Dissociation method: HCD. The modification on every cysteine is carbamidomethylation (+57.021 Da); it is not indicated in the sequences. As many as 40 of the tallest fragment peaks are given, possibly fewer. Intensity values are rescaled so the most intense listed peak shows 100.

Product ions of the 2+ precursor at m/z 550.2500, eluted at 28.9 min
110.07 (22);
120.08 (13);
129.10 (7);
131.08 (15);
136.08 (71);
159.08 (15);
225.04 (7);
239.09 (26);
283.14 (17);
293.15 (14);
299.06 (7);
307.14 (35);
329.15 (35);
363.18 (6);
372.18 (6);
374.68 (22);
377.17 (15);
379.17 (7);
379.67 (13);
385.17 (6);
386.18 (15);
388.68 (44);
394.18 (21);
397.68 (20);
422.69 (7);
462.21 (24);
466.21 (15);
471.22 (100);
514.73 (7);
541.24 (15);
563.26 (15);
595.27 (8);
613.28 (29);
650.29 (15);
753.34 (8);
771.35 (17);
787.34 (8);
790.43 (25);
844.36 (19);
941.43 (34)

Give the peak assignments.
m/z 329.15: y2 +YF
m/z 466.21: y3 +H
m/z 563.26: y4 +P
m/z 650.29: y5 +S
m/z 787.34: y6 +H
m/z 394.18: y6^2
m/z 844.36: y7 +G
m/z 422.69: y7^2
m/z 941.43: y8 +P
m/z 471.22: y8^2
m/z 514.73: y9^2 +S
m/z 159.08: b2 +AS
m/z 771.35: b8
m/z 386.18: b8^2
m/z 385.17: y6-H2O^2
m/z 462.21: y8-H2O^2
m/z 753.34: b8-H2O
m/z 377.17: b8-H2O^2
m/z 131.08: a2
m/z 541.24: precursor-H2O^2
m/z 379.17: SPGH internal
m/z 613.28: PGHSPH internal
m/z 110.07: immonium H
m/z 120.08: immonium F
m/z 136.08: immonium Y

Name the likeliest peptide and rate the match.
{"ASPGHSPHYF": "99%"}

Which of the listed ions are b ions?
b2 and b8.

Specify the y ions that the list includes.
y2, y3, y4, y5, y6, y7, y8 and y9.

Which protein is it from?
Nuclear pore membrane glycoprotein 210 (NUP210, Q8TEM1), residues 1847 to 1856.

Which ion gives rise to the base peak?
m/z 471.22: y8^2, the last 8 residues (PGHSPHYF), charge 2+.